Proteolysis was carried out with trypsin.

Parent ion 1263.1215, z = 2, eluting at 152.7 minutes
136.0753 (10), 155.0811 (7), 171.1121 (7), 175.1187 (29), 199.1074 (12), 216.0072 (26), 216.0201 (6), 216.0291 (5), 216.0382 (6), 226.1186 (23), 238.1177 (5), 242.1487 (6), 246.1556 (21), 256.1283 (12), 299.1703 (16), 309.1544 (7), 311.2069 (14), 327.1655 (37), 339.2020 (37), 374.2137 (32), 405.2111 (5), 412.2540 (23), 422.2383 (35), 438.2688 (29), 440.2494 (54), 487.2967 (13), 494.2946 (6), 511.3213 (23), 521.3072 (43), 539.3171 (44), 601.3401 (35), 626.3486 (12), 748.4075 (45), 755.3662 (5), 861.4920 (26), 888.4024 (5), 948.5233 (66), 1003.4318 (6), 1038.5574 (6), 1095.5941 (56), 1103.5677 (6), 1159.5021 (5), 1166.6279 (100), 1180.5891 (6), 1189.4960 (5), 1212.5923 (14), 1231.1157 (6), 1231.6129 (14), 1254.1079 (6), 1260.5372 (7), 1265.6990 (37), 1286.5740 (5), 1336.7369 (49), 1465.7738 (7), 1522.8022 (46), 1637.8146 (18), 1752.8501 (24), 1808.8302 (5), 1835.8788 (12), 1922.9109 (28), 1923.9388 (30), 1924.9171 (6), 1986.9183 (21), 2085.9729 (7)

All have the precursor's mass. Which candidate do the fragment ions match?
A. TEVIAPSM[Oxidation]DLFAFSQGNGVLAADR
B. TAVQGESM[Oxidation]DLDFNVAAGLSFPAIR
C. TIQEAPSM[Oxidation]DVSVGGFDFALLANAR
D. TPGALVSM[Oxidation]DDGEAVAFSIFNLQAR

D
The matched b and y ions number 2 for A, 4 for B, 3 for C and 29 for D.

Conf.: high
Peak labels:
175.12: y(1)
246.16: y(2)
374.21: y(3)
487.30: y(4)
601.34: y(5)
748.41: y(6)
861.49: y(7)
948.52: y(8)
1095.59: y(9)
1166.63: y(10)
1265.70: y(11)
1336.74: y(12)
1465.77: y(13)
1522.80: y(14)
1637.81: y(15)
1752.85: y(16)
1986.92: y(18)
2085.97: y(19)
1212.59: y(23)²⁺
199.11: b(2)
256.13: b(3)
327.17: b(4)
440.25: b(5)
539.32: b(6)
626.35: b(7)
888.40: b(9)
1003.43: b(10)
1189.50: b(12)
1260.54: b(13)
1835.88: y(17)-CH4SO
1922.91: y(18)-CH4SO
1180.59: y(23)-CH4SO²⁺
238.12: b(3)-H2O
309.15: b(4)-H2O
422.24: b(5)-H2O
521.31: b(6)-H2O
755.37: b(8)-H2O
171.11: a(2)
299.17: a(4)
412.25: a(5)
511.32: a(6)
1231.12: parent-CH4SO²⁺
1254.11: parent-H2O²⁺
155.08: PG internal
226.12: PGA internal
242.15: LQ internal
339.20: PGAL internal
405.21: VAFS internal
438.27: PGALV internal
1231.61: parent-CH4SO²⁺ iso1